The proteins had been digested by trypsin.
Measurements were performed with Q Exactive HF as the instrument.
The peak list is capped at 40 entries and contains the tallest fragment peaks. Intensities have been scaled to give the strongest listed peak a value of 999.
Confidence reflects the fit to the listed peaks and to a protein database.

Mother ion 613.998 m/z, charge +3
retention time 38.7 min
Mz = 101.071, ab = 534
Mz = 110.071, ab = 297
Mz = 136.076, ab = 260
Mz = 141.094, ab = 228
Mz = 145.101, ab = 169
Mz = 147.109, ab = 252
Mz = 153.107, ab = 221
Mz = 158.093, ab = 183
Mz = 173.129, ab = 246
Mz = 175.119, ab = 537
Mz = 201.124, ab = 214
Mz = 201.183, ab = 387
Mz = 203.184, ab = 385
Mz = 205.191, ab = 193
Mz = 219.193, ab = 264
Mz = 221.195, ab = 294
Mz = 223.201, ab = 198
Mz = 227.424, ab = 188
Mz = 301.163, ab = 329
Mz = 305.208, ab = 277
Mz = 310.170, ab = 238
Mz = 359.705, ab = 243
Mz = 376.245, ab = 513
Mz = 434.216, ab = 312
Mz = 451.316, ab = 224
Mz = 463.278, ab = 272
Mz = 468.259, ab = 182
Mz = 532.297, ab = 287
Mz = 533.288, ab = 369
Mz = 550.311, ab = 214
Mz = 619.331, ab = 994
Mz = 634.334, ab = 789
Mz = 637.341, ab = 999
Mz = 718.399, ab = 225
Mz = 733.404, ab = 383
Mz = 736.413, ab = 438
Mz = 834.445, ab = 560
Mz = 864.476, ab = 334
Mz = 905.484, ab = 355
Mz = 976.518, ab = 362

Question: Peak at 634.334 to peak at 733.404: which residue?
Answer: gap=99.070; residue=valine (V); residue mass=99.068

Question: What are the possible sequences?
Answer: [iTRAQ8plex]-ASSSVQAATVTVMGAR
Conf.: 99%

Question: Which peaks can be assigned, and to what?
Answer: 637.341 -> b4, 619.331 -> b4-H2O, 634.334 -> y6, 834.445 -> y8, 175.119 -> y1, 101.071 -> Imm-Q, 376.245 -> b1, 736.413 -> b5, 733.404 -> y7, 533.288 -> y5, 976.518 -> y10, 905.484 -> y9, 864.476 -> b6, 434.216 -> y4, 532.297 -> b3-H2O, 463.278 -> b2, 173.129 -> TV-CO internal, 718.399 -> b5-H2O, 201.124 -> TV internal, 550.311 -> b3, 158.093 -> y1-NH3